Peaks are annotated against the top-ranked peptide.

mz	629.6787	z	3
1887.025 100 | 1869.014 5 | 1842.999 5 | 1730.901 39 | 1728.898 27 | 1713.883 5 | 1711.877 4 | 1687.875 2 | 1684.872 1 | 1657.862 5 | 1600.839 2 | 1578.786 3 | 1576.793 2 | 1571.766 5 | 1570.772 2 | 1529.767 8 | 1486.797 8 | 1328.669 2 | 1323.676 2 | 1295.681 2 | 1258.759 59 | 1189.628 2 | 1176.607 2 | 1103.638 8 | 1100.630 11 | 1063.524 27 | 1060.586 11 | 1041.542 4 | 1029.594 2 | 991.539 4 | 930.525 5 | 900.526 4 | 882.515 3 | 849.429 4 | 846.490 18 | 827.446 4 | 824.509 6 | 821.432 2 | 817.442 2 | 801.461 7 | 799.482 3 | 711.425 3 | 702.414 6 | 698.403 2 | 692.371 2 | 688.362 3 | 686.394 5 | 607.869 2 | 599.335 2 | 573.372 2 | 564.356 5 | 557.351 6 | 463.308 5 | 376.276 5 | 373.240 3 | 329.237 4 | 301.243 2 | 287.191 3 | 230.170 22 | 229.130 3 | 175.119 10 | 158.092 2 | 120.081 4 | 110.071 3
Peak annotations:
m/z 376.276: y1
m/z 463.308: y2
m/z 564.356: y3
m/z 711.425: y4
m/z 824.509: y5
m/z 1060.586: y7
m/z 1189.628: y8
m/z 1486.797: y11
m/z 1600.839: y12
m/z 287.191: b1
m/z 599.335: b4
m/z 698.403: b5
m/z 827.446: b6
m/z 1063.524: b8
m/z 1176.607: b9
m/z 1323.676: b10
m/z 373.240: a2
m/z 1295.681: a10
m/z 1887.025: parent
m/z 120.081: imm(F)
m/z 230.170: intact tag
Assignment: [TMT6plex]-GNPTVEVDLFTSK[TMT6plex] and a sodium ion in place of a proton (+21.982 Da), position not fixed by the fragments (90%)
Species: Homo sapiens; Precursor neutral mass: 1886.014 Da

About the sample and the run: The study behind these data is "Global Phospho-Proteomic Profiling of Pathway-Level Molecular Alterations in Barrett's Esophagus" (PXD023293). Organism of origin: Homo sapiens. Protease used: trypsin. Spectra were acquired on Q Exactive HF-X. Charge deconvolution was applied to those fragments whose charge was readable.